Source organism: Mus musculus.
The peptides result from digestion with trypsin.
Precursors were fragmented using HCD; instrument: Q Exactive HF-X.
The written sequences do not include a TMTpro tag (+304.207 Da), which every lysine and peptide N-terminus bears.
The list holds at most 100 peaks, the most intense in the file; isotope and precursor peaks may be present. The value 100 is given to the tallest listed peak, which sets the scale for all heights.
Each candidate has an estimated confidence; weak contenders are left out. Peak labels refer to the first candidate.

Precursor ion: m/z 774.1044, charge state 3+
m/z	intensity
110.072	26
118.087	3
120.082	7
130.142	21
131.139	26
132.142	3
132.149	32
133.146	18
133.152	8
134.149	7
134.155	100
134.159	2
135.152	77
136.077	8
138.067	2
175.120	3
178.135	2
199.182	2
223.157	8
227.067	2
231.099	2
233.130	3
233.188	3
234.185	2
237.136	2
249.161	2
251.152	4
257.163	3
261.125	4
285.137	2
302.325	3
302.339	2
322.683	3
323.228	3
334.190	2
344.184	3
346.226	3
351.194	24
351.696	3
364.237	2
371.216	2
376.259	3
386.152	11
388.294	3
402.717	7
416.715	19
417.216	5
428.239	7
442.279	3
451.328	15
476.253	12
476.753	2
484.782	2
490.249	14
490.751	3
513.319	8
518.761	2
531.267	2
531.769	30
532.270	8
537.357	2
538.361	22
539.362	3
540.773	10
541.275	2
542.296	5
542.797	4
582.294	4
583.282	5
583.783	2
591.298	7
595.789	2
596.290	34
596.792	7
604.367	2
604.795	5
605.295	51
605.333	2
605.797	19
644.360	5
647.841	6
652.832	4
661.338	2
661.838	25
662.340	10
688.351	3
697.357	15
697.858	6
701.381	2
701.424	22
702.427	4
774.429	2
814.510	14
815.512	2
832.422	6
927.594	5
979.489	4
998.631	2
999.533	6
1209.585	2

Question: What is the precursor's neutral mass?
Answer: 2319.291 Da, obtained as 3 × (m/z − 1.00728).

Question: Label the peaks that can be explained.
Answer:
451.328: y1 +K
538.361: y2 +S
701.424: y3 +Y
814.510: y4 +L
927.594: y5 +I
998.631: y6 +A
376.259: b1 +A
513.319: b2 +H
257.163: b2(2+)
644.360: b3 +M
322.683: b3(2+)
701.381: b4 +G
351.194: b4(2+)
832.422: b5 +M
416.715: b5(2+)
979.489: b6 +F
490.249: b6(2+)
540.773: b7(2+) +T
1209.585: b8 +E
605.295: b8(2+)
661.838: b9(2+) +L
697.357: b10(2+) +A
531.769: b7-H2O(2+)
596.290: b8-H2O(2+)
652.832: b9-H2O(2+)
688.351: b10-H2O(2+)
231.099: int. TE
344.184: int. TEL
110.072: H immonium
120.082: F immonium
136.077: Y immonium
130.142: reporter
131.139: reporter
132.142: reporter
132.149: reporter
133.146: reporter
133.152: reporter
134.149: reporter
134.155: reporter
134.159: reporter
135.152: reporter
351.696: b4(2+) iso1
417.216: b5(2+) iso1
490.751: b6(2+) iso1
532.270: b7-H2O(2+) iso1
539.362: y2 iso1
541.275: b7(2+) iso1
596.792: b8-H2O(2+) iso1
605.797: b8(2+) iso1
662.340: b9(2+) iso1
697.858: b10(2+) iso1
702.427: y3 iso1
815.512: y4 iso1

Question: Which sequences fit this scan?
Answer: AHMGMFTELAILYSK, probability 0.99

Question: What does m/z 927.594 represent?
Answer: The ion y5 accounts for m/z 927.594: the last 5 residues (ILYSK), charge 1+.

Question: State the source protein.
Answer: Clathrin heavy chain 1 (Cltc, Q68FD5), residues 1312 to 1326; the same sequence is also encoded elsewhere (other genes: 1).

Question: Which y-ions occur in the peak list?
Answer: y1, y2, y3, y4, y5 and y6.